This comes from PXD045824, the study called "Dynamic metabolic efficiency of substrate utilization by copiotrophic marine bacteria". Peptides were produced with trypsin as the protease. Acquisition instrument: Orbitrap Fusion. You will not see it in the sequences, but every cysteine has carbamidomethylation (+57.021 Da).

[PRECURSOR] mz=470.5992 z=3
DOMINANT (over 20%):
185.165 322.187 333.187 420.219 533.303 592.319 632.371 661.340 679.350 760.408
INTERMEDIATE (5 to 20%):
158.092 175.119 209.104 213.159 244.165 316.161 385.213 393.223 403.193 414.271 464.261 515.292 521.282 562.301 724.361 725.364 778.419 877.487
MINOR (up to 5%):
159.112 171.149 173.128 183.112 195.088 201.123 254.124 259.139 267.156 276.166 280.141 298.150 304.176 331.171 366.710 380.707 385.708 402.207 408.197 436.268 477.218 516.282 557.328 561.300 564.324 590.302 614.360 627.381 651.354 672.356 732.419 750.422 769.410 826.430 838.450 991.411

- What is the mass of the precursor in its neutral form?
  Mass (neutral) 1408.776 Da, computed as (m/z − 1.00728) × 3.

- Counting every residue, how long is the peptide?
  15 residues long.

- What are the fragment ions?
  420.219 -> y4, 533.303 -> y5, 632.371 -> y6, 661.340 -> b8-18, 760.408 -> b9-18, 679.350 -> b8, 333.187 -> y3, 592.319 -> b7, 185.165 -> internal-VL-28, 322.187 -> b3, 175.119 -> y1, 393.223 -> b4, 464.261 -> b5, 521.282 -> b6, 778.419 -> b9, 877.487 -> b10, 213.159 -> internal-VL, 158.092 -> y1-17, 403.193 -> y4-17, 515.292 -> y5-18, 316.161 -> y3-17, 209.104 -> internal-HA, 564.324 -> a7, 304.176 -> b3-18, 259.139 -> y2-17, 201.123 -> internal-LS, 173.128 -> internal-LS-28, 651.354 -> a8, 380.707 -> b9-18^2+, 436.268 -> a5, 267.156 -> y5^2+, 750.422 -> a9, 331.171 -> b8-18^2+, 402.207 -> y4-18, 183.112 -> internal-LS-18, 276.166 -> y2, 614.360 -> y6-18, 280.141 -> internal-HAA

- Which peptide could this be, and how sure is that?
  ALHAAGASVVLSGTR - almost certain, 99%

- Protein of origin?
  3-oxoacyl-[acyl-carrier-protein] reductase (fabG, Q5LR56, Ruegeria pomeroyi), residues 25 to 39.